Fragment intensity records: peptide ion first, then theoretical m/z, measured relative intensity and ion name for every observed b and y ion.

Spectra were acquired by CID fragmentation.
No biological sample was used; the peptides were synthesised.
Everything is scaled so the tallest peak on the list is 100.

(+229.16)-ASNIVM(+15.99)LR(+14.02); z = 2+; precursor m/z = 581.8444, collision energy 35
189.1346 34 y1
274.6649 9 y4^2
301.2073 30 b1
302.2187 24 y2
388.2393 16 b2
449.2541 5 y3
502.2823 31 b3
548.3225 31 y4
615.3663 73 b4
661.4066 9 y5
714.4348 100 b5
775.4495 14 y6
861.4702 80 b6
862.4815 62 y7
974.5542 81 b7

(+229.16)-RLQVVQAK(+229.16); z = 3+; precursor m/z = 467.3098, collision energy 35
188.6415 2 y1^2
193.6393 2 b1^2
250.1813 2 b2^2
288.1894 5 y3^2
314.2106 20 b3^2
337.7236 8 y4^2
363.7448 32 b4^2
376.2757 52 y1
386.2713 8 b1
387.2578 8 y5^2
413.2790 60 b5^2
447.3128 100 y2
451.2870 30 y6^2
477.3083 40 b6^2
499.3554 18 b2
512.8269 18 b7^2
575.3714 70 y3
627.4139 8 b3
674.4398 20 y4
726.4824 12 b4
773.5082 5 y5
825.5508 10 b5
953.6094 2 b6
1014.6509 2 y7

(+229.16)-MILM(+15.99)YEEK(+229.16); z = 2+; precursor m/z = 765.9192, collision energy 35
361.2107 1 b1
376.2757 2 y1
474.2948 2 b2
505.3183 2 y2
587.3788 2 b3
634.3609 1 y3
734.4142 100 b4
797.4243 2 y4
944.4597 1 y5
1057.5437 2 y6
1155.5627 1 b7
1170.6278 1 y7

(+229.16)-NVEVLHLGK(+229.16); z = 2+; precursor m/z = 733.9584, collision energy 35
344.2131 25 b1
376.2757 54 y1
398.7657 4 y5^2
433.2972 70 y2
443.2816 26 b2
448.3000 3 y6^2
461.2714 2 b6^2
517.8134 4 b7^2
546.3813 60 y3
562.3555 8 y8^2
572.3242 63 b3
671.3926 75 b4
683.4402 100 y4
784.4766 74 b5
796.5242 57 y5
895.5927 44 y6
921.5355 49 b6
1024.6353 27 y7
1034.6196 35 b7
1091.6411 22 b8
1123.7036 30 y8

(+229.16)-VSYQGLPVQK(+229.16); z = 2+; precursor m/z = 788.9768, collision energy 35
329.2386 12 b1
376.2757 12 y1
416.2707 9 b2
504.3343 15 y2
579.3340 10 b3
603.4027 3 y3
700.4555 100 y4
707.3926 23 b4
764.4140 27 b5
813.5396 7 y5
870.5610 27 y6
877.4981 63 b6
974.5508 2 b7
998.6196 9 y7
1073.6193 10 b8
1161.6830 8 y8
1201.6779 8 b9
1248.7150 24 y9

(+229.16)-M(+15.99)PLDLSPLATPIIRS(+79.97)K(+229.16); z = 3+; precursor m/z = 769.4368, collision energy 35
376.2757 36 y1
377.2056 36 b1
463.2753 18 y5^2
511.8017 18 y6^2
543.2741 9 y2
562.3255 18 y7^2
597.8441 18 y8^2
654.3861 45 y9^2
702.3694 55 b4
746.4285 18 y11^2
802.9705 45 y12^2
815.4534 9 b5
882.5182 18 b14^2
902.4855 27 b6
917.0261 100 y14^2
925.5433 27 y5
966.0174 55 b15^2
1022.5961 18 y6
1112.6223 9 b8
1194.6809 9 y8
1381.7599 18 b11

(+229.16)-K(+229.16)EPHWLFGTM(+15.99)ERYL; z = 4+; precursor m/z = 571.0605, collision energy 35
294.2177 8 b1^2
295.1652 1 y2
317.5323 3 b4^3
358.7390 32 b2^2
364.1758 4 y5^2
379.5587 77 b5^3
407.2654 11 b3^2
414.6996 8 y6^2
417.2534 100 b6^3
443.2104 5 y7^2
451.2664 8 y3
466.2762 28 b7^3
475.7948 89 b4^2
485.2834 22 b8^3
490.2396 6 y11^3
516.7446 23 y8^2
518.9659 17 b9^3
522.5905 8 y12^3
565.6047 6 y13^3
580.3090 13 y4
587.4281 5 b1
610.9919 7 b11^3
625.3765 52 b6^2
663.0256 13 b12^3
666.3263 8 y10^2
698.9107 24 b7^2
716.4707 5 b2
717.3801 37 b13^3
727.3444 19 y5
734.8557 5 y11^2
777.9453 10 b9^2
783.3821 25 y12^2
813.5234 1 b3
828.3920 7 y6
885.4135 22 y7
950.5824 2 b4
1032.4819 23 y8
1145.5659 3 y9

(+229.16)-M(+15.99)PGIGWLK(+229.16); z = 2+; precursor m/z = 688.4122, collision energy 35
376.2757 42 y1
377.2056 36 b1
474.2584 2 b2
489.3598 32 y2
500.3131 12 y7^2
531.2798 3 b3
644.3639 23 b4
675.4391 5 y3
701.3854 3 b5
732.4606 24 y4
845.5446 6 y5
887.4647 7 b6
902.5661 13 y6
999.6189 100 y7
1000.5488 15 b7

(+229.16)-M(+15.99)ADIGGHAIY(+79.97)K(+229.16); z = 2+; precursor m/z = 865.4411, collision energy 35
376.2757 22 y1
377.2056 8 b1
448.2427 5 b2
499.7500 78 b8^2
556.2920 2 b9^2
563.2697 77 b3
584.3099 3 y8^2
619.3054 41 y2
641.8234 2 y9^2
676.3537 25 b4
677.3419 20 y10^2
732.3895 29 y3
733.3752 21 b5
790.3967 12 b6
803.4266 45 y4
927.4556 25 b7
940.4855 12 y5
997.5070 20 y6
998.4927 28 b8
1054.5284 43 y7
1111.5768 18 b9
1167.6124 100 y8
1282.6394 11 y9
1353.6765 10 y10
1354.6064 17 b10

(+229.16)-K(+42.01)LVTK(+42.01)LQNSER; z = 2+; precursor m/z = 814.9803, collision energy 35
304.1616 2 y2
317.1512 1 y5^2
373.6932 4 y6^2
391.1936 8 y3
400.2757 100 b1
442.2943 3 b5^2
458.7460 2 y7^2
498.8364 2 b6^2
505.2365 15 y4
509.2698 1 y8^2
513.3598 79 b2
562.8657 2 b7^2
612.4282 72 b3
615.3461 8 y10^2
619.8871 2 b8^2
633.2951 18 y5
663.4031 4 b9^2
713.4759 30 b4
746.3792 39 y6
883.5814 40 b5
916.4847 30 y7
996.6655 47 b6
1017.5323 89 y8
1116.6007 74 y9
1124.7241 32 b7
1229.6848 95 y10
1238.7670 13 b8
1325.7991 4 b9
1454.8416 22 b10

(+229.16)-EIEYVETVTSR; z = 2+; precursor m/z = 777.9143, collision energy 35
262.1510 4 y2
346.6823 11 y6^2
359.2128 71 b1
363.1987 6 y3
462.2671 8 y4
472.2969 38 b2
477.7482 5 y8^2
563.3148 100 y5
601.3395 98 b3
692.3574 30 y6
764.4028 61 b4
791.4258 33 y7
863.4712 70 b5
954.4891 83 y8
992.5138 100 b6
1083.5317 70 y9
1093.5615 27 b7
1192.6299 13 b8
1196.6157 80 y10
1293.6776 10 b9
1380.7096 13 b10

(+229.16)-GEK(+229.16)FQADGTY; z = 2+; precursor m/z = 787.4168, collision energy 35
416.2343 3 b2
524.8132 13 b5^2
560.3318 8 b6^2
617.8452 100 b7^2
646.3560 12 b8^2
696.8798 23 b9^2
920.5605 2 b4
1048.6191 2 b5
1119.6562 1 b6
1158.5992 2 y8

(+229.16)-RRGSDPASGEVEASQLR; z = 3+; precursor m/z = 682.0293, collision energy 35
343.7166 4 b4^2
352.1903 12 y6^2
386.2713 1 b1
401.7245 100 y7^2
574.3307 3 y5
621.8231 2 b10^2
622.3175 3 y12^2
703.3734 2 y6
735.8785 3 b12^2
771.3971 1 b13^2
801.4529 2 b5
802.4418 3 y7
878.9424 1 b15^2
898.5056 1 b6
935.4844 3 b16^2
988.5058 1 y9
1243.6277 45 y12

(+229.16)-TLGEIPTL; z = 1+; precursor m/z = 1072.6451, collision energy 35
443.2864 4 y4
444.3019 4 b2
630.3660 18 b4
743.4501 24 b5
840.5028 73 b6
941.5505 100 b7